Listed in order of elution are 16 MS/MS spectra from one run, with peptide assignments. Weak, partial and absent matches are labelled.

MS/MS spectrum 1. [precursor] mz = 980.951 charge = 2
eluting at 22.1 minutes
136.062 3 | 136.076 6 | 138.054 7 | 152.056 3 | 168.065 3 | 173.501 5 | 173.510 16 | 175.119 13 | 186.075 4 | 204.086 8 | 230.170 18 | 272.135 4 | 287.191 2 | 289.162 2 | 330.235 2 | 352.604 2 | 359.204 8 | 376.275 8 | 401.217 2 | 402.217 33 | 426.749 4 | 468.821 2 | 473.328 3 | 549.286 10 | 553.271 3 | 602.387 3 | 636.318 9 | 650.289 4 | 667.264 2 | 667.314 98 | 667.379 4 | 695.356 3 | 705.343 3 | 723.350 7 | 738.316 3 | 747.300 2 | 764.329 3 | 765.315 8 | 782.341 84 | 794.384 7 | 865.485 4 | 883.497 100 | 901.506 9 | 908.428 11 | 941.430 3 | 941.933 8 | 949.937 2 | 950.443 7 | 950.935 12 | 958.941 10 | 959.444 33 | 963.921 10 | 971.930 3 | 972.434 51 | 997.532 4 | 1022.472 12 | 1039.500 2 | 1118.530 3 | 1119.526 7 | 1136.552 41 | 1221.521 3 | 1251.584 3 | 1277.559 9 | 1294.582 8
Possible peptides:
- [+229.1629]-GDFSSANN[+0.9840]RDNTYNR 90%
Explained peaks:
* 175.119 = y1
* 289.162 = y2
* 553.271 = y4
* 667.314 = y5
* 782.341 = y6
* 287.191 = b1
* 402.217 = b2
* 549.286 = b3
* 636.318 = b4
* 723.350 = b5
* 794.384 = b6
* 908.428 = b7
* 1294.582 = b10
* 272.135 = y2-NH3
* 650.289 = y5-NH3
* 764.329 = y6-H2O
* 765.315 = y6-NH3
* 1221.521 = y10-NH3
* 705.343 = b5-H2O
* 1277.559 = b10-NH3
* 695.356 = a5
* 972.434 = p-NH3²⁺
* 136.076 = Imm-Y
* 230.170 = cleaved tag

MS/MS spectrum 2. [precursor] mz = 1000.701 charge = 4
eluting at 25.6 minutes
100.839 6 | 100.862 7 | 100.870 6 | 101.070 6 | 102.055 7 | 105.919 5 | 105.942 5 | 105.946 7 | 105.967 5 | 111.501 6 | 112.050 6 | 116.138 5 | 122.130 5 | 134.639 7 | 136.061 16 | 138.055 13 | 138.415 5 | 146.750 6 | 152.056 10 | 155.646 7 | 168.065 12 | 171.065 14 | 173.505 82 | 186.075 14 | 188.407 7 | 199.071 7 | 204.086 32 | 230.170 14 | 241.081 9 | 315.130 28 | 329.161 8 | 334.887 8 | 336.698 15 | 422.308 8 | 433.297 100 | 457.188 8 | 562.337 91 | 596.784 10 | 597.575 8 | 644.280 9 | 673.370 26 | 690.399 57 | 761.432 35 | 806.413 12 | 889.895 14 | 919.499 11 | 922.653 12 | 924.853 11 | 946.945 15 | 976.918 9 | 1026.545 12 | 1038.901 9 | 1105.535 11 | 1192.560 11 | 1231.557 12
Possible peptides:
- K[+229.1629]EGGGDSSASSPTEEEQEQGEIGAC[+57.0215]SDEGTAQEGK[+229.1629] 30%
- [+229.1629]-KEGGGDSSASSPTEEEQEQGEIGAC[+57.0215]SDEGTAQEGK[+229.1629] 30%
Explained peaks, assuming the first:
* 433.297 = y2
* 562.337 = y3
* 690.399 = y4
* 761.432 = y5
* 919.499 = y7
* 1105.535 = b10
* 1192.560 = b11
* 596.784 = b11²⁺
* 1231.557 = b22²⁺
* 673.370 = y4-NH3
* 336.698 = y4-H2O²⁺
* 315.130 = EQG internal
* 457.188 = PTEE internal
* 101.070 = Imm-Q
* 102.055 = Imm-E
* 230.170 = cleaved tag

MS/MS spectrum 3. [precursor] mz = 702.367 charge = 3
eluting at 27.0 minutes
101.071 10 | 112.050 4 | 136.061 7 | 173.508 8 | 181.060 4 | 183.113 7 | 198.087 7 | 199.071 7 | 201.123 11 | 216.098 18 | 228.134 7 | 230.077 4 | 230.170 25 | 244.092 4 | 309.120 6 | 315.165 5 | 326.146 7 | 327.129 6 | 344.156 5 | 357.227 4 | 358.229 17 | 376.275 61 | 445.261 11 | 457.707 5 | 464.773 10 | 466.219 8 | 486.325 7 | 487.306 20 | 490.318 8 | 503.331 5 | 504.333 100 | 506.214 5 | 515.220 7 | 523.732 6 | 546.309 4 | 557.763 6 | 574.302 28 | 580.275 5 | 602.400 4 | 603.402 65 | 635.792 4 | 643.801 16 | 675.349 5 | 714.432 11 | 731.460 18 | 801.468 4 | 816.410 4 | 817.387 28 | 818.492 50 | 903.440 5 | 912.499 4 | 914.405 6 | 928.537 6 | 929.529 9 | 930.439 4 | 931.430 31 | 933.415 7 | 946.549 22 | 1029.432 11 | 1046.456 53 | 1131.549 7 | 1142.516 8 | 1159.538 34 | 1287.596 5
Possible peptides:
- [+229.1629]-QSEENNN[+0.9840]LQSQVQK[+229.1629] 99%
Explained peaks:
* 376.275 = y1
* 504.333 = y2
* 603.402 = y3
* 731.460 = y4
* 818.492 = y5
* 946.549 = y6
* 358.229 = b1
* 445.261 = b2
* 574.302 = b3
* 817.387 = b5
* 931.430 = b6
* 1046.456 = b7
* 1159.538 = b8
* 1287.596 = b9
* 486.325 = y2-H2O
* 487.306 = y2-NH3
* 714.432 = y4-NH3
* 801.468 = y5-NH3
* 928.537 = y6-H2O
* 929.529 = y6-NH3
* 464.773 = y6-H2O²⁺
* 914.405 = b6-NH3
* 1029.432 = b7-NH3
* 1142.516 = b8-NH3
* 546.309 = a3
* 903.440 = a6
* 1131.549 = a8
* 198.087 = QS-H2O internal
* 216.098 = QS internal
* 228.134 = QV internal
* 230.077 = NN[+0.9840] internal
* 244.092 = EN internal
* 315.165 = SQV internal
* 326.146 = QSQ-H2O internal
* 344.156 = QSQ internal
* 101.071 = Imm-Q
* 230.170 = cleaved tag

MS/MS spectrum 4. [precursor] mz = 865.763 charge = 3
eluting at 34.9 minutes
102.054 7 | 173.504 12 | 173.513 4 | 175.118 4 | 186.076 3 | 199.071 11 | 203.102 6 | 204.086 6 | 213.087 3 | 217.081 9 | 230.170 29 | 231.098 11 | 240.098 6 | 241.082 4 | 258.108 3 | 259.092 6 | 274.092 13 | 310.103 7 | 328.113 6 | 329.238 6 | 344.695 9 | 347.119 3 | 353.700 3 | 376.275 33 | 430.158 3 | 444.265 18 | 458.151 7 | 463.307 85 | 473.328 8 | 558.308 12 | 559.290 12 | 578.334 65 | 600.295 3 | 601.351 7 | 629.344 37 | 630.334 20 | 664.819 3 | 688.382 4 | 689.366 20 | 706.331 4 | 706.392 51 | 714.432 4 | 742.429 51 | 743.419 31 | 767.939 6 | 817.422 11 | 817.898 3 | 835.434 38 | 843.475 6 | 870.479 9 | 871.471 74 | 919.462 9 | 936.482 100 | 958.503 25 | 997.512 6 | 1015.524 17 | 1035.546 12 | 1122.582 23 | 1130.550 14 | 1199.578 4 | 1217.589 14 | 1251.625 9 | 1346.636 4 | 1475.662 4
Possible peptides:
- [+229.1629]-VDNALQ[+0.9840]SGNSQESVTEQDSK[+229.1629] 95%
Explained peaks:
* 376.275 = y1
* 463.307 = y2
* 578.334 = y3
* 706.392 = y4
* 353.700 = y4²⁺
* 835.434 = y5
* 936.482 = y6
* 1035.546 = y7
* 1122.582 = y8
* 1251.625 = y9
* 329.238 = b1
* 444.265 = b2
* 558.308 = b3
* 629.344 = b4
* 742.429 = b5
* 871.471 = b6
* 958.503 = b7
* 1015.524 = b8
* 688.382 = y4-H2O
* 689.366 = y4-NH3
* 344.695 = y4-H2O²⁺
* 817.422 = y5-H2O
* 919.462 = y6-NH3
* 997.512 = b8-H2O
* 1199.578 = b10-NH3
* 601.351 = a4
* 714.432 = a5
* 843.475 = a6
* 199.071 = Q[+0.9840]S-H2O internal
* 203.102 = TE-CO internal
* 213.087 = TE-H2O internal
* 217.081 = Q[+0.9840]S internal
* 231.098 = TE internal
* 240.098 = QE-H2O internal
* 258.108 = QE internal
* 102.054 = Imm-E
* 230.170 = cleaved tag

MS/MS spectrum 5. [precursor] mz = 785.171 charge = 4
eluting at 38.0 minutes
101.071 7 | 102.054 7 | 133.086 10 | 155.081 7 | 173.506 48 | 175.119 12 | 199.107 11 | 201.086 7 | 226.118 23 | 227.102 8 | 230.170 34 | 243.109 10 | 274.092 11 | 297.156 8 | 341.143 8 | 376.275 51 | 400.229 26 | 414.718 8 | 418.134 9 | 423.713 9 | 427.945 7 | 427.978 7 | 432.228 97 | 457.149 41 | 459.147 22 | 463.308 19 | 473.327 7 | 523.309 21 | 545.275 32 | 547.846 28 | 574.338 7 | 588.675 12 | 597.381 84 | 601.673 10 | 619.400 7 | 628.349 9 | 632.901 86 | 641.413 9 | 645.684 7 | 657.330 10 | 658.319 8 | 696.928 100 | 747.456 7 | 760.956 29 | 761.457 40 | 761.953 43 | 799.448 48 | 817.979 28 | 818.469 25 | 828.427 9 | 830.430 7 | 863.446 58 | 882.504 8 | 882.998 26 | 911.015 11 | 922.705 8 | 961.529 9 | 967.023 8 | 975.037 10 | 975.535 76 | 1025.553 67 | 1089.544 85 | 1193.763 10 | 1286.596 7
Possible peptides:
- [+229.1629]-VLRPQVTAVAQQN[+0.9840]QGEVPEPQDM[+15.9949]K[+229.1629] 60%
- [+229.1629]-VLRPQVTAVAQQNQ[+0.9840]GEVPEPQDM[+15.9949]K[+229.1629] 30%
- [+229.1629]-VLRPQVTAVAQQ[+0.9840]NQGEVPEPQDM[+15.9949]K[+229.1629] 10%
Explained peaks, assuming the first:
* 376.275 = y1
* 523.309 = y2
* 863.446 = y5
* 432.228 = y5²⁺
* 1089.544 = y7
* 545.275 = y7²⁺
* 547.846 = b8²⁺
* 1193.763 = b9
* 597.381 = b9²⁺
* 632.901 = b10²⁺
* 696.928 = b11²⁺
* 760.956 = b12²⁺
* 818.469 = b13²⁺
* 882.504 = b14²⁺
* 911.015 = b15²⁺
* 975.535 = b16²⁺
* 574.338 = y3-CH4SO
* 799.448 = y5-CH4SO
* 400.229 = y5-CH4SO²⁺
* 423.713 = y5-NH3²⁺
* 967.023 = b16-NH3²⁺
* 199.107 = PE-CO internal
* 226.118 = PQ internal
* 227.102 = PE internal
* 341.143 = PQD internal
* 101.071 = Imm-Q
* 102.054 = Imm-E
* 230.170 = cleaved tag
* 761.457 = b12²⁺ isotope
* 761.953 = b12²⁺ 2nd isotope

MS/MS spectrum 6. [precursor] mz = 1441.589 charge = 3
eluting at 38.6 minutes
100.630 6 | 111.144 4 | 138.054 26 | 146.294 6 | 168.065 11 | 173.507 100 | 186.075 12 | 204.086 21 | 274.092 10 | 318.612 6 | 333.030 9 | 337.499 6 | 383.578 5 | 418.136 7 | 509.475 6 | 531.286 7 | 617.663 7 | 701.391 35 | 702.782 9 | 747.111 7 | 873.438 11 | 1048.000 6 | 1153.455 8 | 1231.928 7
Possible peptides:
- [+229.1629]-C[+57.0215]DNC[+57.0215]PYNHNPDQADTDNNGEGDAC[+57.0215]AADIDGDGILNER picked at isotope +1 55%
Explained peaks:
* 531.286 = y4
* 701.391 = y6
* 873.438 = y8
* 1153.455 = b7
* 702.782 = b9²⁺
* 418.136 = DAC[+57.0215]A internal

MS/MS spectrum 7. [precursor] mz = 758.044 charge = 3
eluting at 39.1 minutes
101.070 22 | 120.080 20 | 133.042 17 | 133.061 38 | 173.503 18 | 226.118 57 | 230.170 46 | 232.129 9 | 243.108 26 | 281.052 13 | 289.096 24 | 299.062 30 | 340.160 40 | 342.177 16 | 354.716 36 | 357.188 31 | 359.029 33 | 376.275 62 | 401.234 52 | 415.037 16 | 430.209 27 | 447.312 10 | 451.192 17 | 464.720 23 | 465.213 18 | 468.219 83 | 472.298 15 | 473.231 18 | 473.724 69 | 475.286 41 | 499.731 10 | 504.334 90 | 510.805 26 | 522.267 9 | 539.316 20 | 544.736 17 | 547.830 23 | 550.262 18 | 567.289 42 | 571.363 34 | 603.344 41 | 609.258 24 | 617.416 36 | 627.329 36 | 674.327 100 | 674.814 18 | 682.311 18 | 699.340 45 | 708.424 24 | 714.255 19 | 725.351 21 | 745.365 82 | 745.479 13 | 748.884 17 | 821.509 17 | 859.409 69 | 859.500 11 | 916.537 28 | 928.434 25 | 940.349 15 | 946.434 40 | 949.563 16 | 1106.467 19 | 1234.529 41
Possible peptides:
- [+229.1629]-NTNDANSC[+57.0215]QIIIPQNQVN 99%
Explained peaks:
* 133.061 = y1
* 232.129 = y2
* 699.340 = y6
* 674.327 = b4
* 745.365 = b5
* 859.409 = b6
* 946.434 = b7
* 1106.467 = b8
* 1234.529 = b9
* 342.177 = y3-H2O
* 682.311 = y6-NH3
* 928.434 = b7-H2O
* 340.160 = PQN internal
* 468.219 = PQNQ internal
* 567.289 = PQNQV internal
* 101.070 = Imm-Q
* 133.042 = Imm-C(cam)
* 230.170 = cleaved tag

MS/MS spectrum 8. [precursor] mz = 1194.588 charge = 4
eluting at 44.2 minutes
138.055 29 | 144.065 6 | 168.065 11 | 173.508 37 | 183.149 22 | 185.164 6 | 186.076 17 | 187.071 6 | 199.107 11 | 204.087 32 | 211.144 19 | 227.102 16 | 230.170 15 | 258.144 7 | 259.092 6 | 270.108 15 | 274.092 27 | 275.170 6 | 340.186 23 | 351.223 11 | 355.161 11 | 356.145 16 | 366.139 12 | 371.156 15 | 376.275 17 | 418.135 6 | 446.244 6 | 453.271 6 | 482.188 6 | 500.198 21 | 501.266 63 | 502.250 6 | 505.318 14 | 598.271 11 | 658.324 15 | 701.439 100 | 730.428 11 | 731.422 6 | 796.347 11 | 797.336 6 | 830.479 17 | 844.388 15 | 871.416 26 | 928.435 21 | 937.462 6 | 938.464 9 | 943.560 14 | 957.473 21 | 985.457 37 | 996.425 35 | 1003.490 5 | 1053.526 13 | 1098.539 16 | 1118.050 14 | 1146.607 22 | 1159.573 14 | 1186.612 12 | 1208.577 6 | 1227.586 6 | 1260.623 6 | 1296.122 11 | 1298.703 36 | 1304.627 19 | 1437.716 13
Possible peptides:
- [+229.1629]-EREVTK[+229.1629]GPAESPDEGITTTEGEGEC[+57.0215]EQTPEELEPVEK[+229.1629] picked at isotope +1 60%
Explained peaks:
* 376.275 = y1
* 505.318 = y2
* 701.439 = y4
* 351.223 = y4²⁺
* 830.479 = y5
* 943.560 = y6
* 1298.703 = y9
* 340.186 = LEP internal
* 355.161 = GPAE internal
* 356.145 = PEE internal
* 598.271 = PEELE internal
* 230.170 = cleaved tag

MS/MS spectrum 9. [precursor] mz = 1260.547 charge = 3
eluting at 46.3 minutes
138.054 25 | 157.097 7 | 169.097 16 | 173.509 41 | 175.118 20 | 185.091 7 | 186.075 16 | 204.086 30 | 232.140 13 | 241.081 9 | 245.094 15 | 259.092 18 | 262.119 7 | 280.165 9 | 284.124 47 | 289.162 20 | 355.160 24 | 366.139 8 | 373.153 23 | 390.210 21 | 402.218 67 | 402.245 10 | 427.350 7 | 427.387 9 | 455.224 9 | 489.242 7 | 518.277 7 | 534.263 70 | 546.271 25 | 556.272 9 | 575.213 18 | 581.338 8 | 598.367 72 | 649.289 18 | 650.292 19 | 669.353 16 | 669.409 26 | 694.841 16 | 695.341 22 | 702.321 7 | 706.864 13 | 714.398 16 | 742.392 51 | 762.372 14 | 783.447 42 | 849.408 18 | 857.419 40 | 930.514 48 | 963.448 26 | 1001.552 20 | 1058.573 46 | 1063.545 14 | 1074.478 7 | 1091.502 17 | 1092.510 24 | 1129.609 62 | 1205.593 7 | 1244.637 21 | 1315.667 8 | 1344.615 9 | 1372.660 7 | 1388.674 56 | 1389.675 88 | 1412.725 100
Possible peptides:
- GVNFAEEPM[+15.9949]QSDSEDGEEEEAAPADAGAFNAPVINR 75%
- GVNFAEEP[+15.9949]MQSDSEDGEEEEAAPADAGAFNAPVINR 15%
Explained peaks, assuming the first:
* 175.118 = y1
* 289.162 = y2
* 402.245 = y3
* 598.367 = y5
* 669.409 = y6
* 783.447 = y7
* 930.514 = y8
* 1001.552 = y9
* 1058.573 = y10
* 1129.609 = y11
* 1244.637 = y12
* 1315.667 = y13
* 1412.725 = y14
* 706.864 = y14²⁺
* 742.392 = y15²⁺
* 157.097 = b2
* 489.242 = b5
* 581.338 = y5-NH3
* 284.124 = PAD internal
* 355.160 = APAD internal
* 373.153 = PM[+15.9949]Q internal
* 575.213 = PM[+15.9949]QSD internal

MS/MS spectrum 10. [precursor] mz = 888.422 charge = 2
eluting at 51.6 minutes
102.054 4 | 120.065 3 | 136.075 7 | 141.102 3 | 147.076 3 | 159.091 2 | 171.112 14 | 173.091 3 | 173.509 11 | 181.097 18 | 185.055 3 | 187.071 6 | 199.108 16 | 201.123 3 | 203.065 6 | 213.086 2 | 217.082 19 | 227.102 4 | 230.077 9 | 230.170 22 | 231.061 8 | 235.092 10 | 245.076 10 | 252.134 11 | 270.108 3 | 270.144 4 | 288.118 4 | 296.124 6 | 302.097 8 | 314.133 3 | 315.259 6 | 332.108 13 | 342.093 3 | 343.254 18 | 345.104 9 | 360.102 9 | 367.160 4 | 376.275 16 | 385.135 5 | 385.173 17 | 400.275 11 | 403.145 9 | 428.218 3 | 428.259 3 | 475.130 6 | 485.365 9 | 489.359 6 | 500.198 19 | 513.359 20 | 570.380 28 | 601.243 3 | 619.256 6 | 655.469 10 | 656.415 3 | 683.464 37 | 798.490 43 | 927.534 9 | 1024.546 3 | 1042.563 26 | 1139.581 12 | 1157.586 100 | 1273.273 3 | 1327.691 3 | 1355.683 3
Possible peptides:
- [+229.1629]-LGLGIDEDDPTADDT 99%
Explained peaks:
* 120.065 = y1
* 235.092 = y2
* 619.256 = y6
* 343.254 = b1
* 400.275 = b2
* 513.359 = b3
* 570.380 = b4
* 683.464 = b5
* 798.490 = b6
* 927.534 = b7
* 1042.563 = b8
* 1157.586 = b9
* 1355.683 = b11
* 102.054 = y1-H2O
* 217.082 = y2-H2O
* 332.108 = y3-H2O
* 403.145 = y4-H2O
* 601.243 = y6-H2O
* 1024.546 = b8-H2O
* 1139.581 = b9-H2O
* 315.259 = a1
* 485.365 = a3
* 655.469 = a5
* 1327.691 = a11
* 171.112 = GL internal
* 173.091 = TA internal
* 181.097 = PT-H2O internal
* 187.071 = AD internal
* 199.108 = PT internal
* 203.065 = DD-CO internal
* 213.086 = DP internal
* 231.061 = DD internal
* 245.076 = DE internal
* 252.134 = PTA-H2O internal
* 270.108 = TAD-H2O internal
* 270.144 = PTA internal
* 288.118 = TAD internal
* 296.124 = DPT-H2O internal
* 302.097 = ADD internal
* 314.133 = DPT internal
* 342.093 = DED-H2O internal
* 360.102 = DED internal
* 385.173 = DPTA internal
* 475.130 = DEDD internal
* 500.198 = PTADD internal
* 230.170 = cleaved tag

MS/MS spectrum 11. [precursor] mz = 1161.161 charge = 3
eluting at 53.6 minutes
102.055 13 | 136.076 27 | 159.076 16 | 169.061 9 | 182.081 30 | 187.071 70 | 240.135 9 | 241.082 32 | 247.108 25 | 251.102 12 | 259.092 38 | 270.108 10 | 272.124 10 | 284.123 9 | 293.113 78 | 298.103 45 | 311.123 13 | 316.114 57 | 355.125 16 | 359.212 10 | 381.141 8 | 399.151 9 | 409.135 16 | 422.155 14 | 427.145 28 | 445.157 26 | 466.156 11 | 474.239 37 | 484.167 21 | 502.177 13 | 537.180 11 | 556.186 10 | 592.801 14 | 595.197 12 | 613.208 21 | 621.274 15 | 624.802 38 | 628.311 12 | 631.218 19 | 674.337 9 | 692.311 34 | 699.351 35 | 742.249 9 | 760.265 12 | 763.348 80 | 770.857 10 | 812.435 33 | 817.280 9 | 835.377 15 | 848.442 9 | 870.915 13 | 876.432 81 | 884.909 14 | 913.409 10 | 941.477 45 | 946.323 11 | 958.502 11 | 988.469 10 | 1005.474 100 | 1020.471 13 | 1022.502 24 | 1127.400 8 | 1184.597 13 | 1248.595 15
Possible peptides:
- EDM[+15.9949]AALEK[+229.1629]DYEEVGVDSVEGEGEEEGEEY 85%
- EDAM[+15.9949]ALEK[+229.1629]DYEEVGVDSVEGEGEEEGEEY 5%
Explained peaks, assuming the first:
* 182.081 = y1
* 311.123 = y2
* 1127.400 = y10
* 1248.595 = b9
* 624.802 = b9²⁺
* 770.857 = b11²⁺
* 835.377 = b12²⁺
* 884.909 = b13²⁺
* 1020.471 = b16²⁺
* 293.113 = y2-H2O
* 422.155 = y3-H2O
* 399.151 = b4-CH4SO
* 1184.597 = b9-CH4SO
* 102.055 = a1
* 136.076 = Imm-Y

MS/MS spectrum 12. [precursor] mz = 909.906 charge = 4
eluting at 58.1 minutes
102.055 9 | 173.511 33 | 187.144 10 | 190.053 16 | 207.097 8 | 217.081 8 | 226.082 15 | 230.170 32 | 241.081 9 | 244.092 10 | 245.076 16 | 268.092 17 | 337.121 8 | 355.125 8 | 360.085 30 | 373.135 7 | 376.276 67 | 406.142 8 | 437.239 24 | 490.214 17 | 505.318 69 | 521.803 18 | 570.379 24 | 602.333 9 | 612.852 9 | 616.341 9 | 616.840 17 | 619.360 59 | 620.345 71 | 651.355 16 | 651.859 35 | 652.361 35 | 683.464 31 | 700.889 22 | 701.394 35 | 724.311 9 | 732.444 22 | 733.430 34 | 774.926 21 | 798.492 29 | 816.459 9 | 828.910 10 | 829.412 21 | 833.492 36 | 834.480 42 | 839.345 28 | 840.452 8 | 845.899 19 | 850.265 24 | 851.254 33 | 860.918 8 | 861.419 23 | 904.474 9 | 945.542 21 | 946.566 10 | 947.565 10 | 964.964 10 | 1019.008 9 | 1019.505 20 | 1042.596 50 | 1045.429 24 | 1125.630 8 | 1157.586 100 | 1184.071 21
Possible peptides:
- [+229.1629]-LGLGIDEDDPTADDTSAAVTEEM[+15.9949]PPLEGDDDTS 50%
- [+229.1629]-LGLGIDEDDP[+15.9949]TADDTSAAVTEEMPPLEGDDDTS 10%
Explained peaks, assuming the first:
* 207.097 = y2
* 1045.429 = y10
* 570.379 = b4
* 683.464 = b5
* 798.492 = b6
* 1157.586 = b9
* 102.055 = Imm-E
* 230.170 = cleaved tag

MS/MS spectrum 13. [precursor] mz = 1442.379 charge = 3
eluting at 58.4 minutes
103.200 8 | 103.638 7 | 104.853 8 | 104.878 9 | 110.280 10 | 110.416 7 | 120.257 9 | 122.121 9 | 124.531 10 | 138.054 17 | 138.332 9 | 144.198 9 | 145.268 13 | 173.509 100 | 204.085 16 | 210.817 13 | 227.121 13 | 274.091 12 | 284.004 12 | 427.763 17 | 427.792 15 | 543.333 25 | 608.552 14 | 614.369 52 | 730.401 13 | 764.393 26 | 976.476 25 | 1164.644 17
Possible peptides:
- [+229.1629]-LAEAPSPAPTPSPTPVEDLGPQTSTSPGRLS[+79.9663]PDFAEELR picked at isotope +1 20%
- [+229.1629]-LAEAPSPAPTPS[+79.9663]PTPVEDLGPQTSTSPGRLSPDFAEELR picked at isotope +1 15%
- [+229.1629]-LAEAPSPAPTPSPTPVEDLGPQTSTS[+79.9663]PGRLSPDFAEELR picked at isotope +1 10%
- [+229.1629]-LAEAPSPAPTPSPT[+79.9663]PVEDLGPQTSTSPGRLSPDFAEELR picked at isotope +1 5%
Explained peaks, assuming the first:
* 764.393 = y6
* 976.476 = y8
* 543.333 = b3
* 614.369 = b4
* 1164.644 = b10

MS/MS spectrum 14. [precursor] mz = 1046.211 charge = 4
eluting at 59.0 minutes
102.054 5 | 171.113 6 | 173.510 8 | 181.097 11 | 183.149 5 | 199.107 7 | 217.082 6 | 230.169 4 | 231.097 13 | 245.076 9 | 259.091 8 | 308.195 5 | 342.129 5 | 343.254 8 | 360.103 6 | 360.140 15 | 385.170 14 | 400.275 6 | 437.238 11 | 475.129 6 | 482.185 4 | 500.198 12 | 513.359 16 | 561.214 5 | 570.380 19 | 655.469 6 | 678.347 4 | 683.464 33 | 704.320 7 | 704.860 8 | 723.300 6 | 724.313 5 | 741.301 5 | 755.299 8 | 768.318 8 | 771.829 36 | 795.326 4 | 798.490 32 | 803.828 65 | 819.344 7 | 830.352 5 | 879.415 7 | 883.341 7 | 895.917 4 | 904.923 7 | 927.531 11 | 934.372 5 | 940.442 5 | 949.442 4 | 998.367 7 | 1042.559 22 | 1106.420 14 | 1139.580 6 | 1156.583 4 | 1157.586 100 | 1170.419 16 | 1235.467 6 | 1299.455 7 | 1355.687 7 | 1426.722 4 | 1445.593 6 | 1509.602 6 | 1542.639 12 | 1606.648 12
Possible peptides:
- [+229.1629]-LGLGIDEDDPTADDTSAAVTEEMPPLEGDDDTSRM[+15.9949]EE 99%
Explained peaks:
* 768.318 = y6
* 883.341 = y7
* 998.367 = y8
* 1170.419 = y10
* 1299.455 = y11
* 1509.602 = y13
* 755.299 = y13²⁺
* 1606.648 = y14
* 803.828 = y14²⁺
* 343.254 = b1
* 400.275 = b2
* 513.359 = b3
* 570.380 = b4
* 683.464 = b5
* 798.490 = b6
* 927.531 = b7
* 1042.559 = b8
* 1157.586 = b9
* 1355.687 = b11
* 1426.722 = b12
* 259.091 = y2-H2O
* 360.140 = y3-CH4SO
* 704.320 = y6-CH4SO
* 819.344 = y7-CH4SO
* 934.372 = y8-CH4SO
* 1106.420 = y10-CH4SO
* 1235.467 = y11-CH4SO
* 1445.593 = y13-CH4SO
* 723.300 = y13-CH4SO²⁺
* 771.829 = y14-CH4SO²⁺
* 1139.580 = b9-H2O
* 655.469 = a5
* 171.113 = GL internal
* 181.097 = PT-H2O internal
* 199.107 = PT internal
* 217.082 = DT internal
* 231.097 = TE internal
* 245.076 = DE internal
* 308.195 = PPL internal
* 360.103 = DED internal
* 385.170 = DPTA internal
* 437.238 = PPLE internal
* 475.129 = DEDD internal
* 500.198 = PTADD internal
* 102.054 = Imm-E
* 230.169 = cleaved tag

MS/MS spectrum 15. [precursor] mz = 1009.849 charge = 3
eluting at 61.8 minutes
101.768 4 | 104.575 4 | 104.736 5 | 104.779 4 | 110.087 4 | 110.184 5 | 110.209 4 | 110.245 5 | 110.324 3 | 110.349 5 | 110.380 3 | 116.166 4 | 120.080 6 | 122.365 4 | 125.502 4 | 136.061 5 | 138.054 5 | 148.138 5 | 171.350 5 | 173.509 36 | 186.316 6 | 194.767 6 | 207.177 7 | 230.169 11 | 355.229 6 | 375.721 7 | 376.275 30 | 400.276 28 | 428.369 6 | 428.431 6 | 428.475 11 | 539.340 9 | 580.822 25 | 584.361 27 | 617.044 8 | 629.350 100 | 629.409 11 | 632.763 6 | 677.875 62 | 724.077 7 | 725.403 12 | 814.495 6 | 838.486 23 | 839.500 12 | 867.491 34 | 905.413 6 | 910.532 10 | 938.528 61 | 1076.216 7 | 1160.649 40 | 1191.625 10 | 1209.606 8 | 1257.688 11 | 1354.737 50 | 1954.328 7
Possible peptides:
- [+229.1629]-VAPSPWAPSS[+79.9663]PTGQPPPGAQSSVVIFR picked at isotope +1 60%
- [+229.1629]-VAPSPWAPS[+79.9663]SPTGQPPPGAQSSVVIFR picked at isotope +1 20%
Explained peaks, assuming the first:
* 1160.649 = y11
* 580.822 = y11²⁺
* 1257.688 = y12
* 629.350 = y12²⁺
* 1354.737 = y13
* 677.875 = y13²⁺
* 400.276 = b2
* 584.361 = b4
* 867.491 = b6
* 938.528 = b7
* 1191.625 = b10-H3PO4
* 839.500 = a6
* 910.532 = a7
* 120.080 = Imm-F
* 230.169 = cleaved tag

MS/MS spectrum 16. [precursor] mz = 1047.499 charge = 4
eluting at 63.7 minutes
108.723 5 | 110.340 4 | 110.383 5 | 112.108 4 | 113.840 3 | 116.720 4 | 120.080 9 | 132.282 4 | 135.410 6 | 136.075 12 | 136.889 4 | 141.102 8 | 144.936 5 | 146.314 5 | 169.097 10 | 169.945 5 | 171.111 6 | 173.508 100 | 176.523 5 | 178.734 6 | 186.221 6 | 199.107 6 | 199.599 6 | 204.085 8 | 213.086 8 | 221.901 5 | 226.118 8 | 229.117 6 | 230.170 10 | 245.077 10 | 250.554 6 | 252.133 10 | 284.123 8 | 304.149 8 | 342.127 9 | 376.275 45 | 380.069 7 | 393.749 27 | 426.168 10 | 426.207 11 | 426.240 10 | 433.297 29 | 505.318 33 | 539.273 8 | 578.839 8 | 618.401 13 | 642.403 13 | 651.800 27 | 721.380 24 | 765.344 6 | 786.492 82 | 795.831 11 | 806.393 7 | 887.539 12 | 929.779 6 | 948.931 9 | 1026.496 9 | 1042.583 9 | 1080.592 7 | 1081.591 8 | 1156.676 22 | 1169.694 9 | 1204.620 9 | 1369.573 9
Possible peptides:
- [+229.1629]-GHDLS[+79.9663]PLASDILTNTSGSM[+15.9949]DEGDDYLPATTPALEK[+229.1629] picked at isotope +1 55%
- [+229.1629]-GHDLS[+79.9663]PLASDILTN[+0.9840]TSGSM[+15.9949]DEGDDYLPATTPALEK[+229.1629] 30%
Explained peaks, assuming the first:
* 376.275 = y1
* 505.318 = y2
* 618.401 = y3
* 786.492 = y5
* 393.749 = y5²⁺
* 887.539 = y6
* 1156.676 = y9
* 578.839 = y9²⁺
* 539.273 = b3
* 651.800 = b10²⁺
* 721.380 = b5-H3PO4
* 1204.620 = b10-H3PO4
* 141.102 = PA-CO internal
* 169.097 = PA internal
* 171.111 = TP-CO internal
* 199.107 = TP internal
* 229.117 = DL internal
* 245.077 = DE internal
* 136.075 = Imm-Y
* 230.170 = cleaved tag

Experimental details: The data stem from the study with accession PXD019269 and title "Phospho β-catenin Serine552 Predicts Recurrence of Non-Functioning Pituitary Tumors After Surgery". Sample origin: Homo sapiens. Sample details: material: pituitary tumour tissue; clinical group: non-functioning pituitary tumour; extract: TiO2 phosphopeptide enrichment; tmt channels: non-invasive/non-recurrent (126), invasive (127, 129), recurrent (130); fraction: bRPLC fraction 10. Digestion: trypsin. Data were collected with HCD fragmentation on LTQ Orbitrap.